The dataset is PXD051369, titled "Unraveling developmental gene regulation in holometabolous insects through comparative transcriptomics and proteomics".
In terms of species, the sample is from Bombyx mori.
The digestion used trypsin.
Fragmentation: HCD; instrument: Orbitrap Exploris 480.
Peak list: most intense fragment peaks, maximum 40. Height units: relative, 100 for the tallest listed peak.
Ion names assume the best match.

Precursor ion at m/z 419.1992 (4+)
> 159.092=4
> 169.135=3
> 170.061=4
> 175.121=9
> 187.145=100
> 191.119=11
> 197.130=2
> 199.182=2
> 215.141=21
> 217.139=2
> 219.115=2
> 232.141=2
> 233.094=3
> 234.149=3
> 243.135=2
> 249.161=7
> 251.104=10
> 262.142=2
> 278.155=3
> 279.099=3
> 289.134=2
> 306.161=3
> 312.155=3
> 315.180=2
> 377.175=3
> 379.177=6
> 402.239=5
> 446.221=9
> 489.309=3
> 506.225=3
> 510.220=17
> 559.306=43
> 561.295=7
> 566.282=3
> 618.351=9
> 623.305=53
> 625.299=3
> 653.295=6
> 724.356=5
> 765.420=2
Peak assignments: 234.149 is y(2), 402.239 is y(4), 279.099 is b(2), 251.104 is a(2)
What it could be:
  YDYLC(+57.02)EYHKPASK (0.90)
Modifications: carbamidomethylation on C5
Molecular formula: C76H108N18O23S
Calculated monoisotopic mass: 1672.7555 Da
Precursor error: +7.2 ppm
Bonds covered: 3 of 12
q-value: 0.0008
Precursor neutral mass: 1672.768 Da
Residues whose order the peaks leave open: Y1-D2, Y3-K9, P10-A11, S12-K13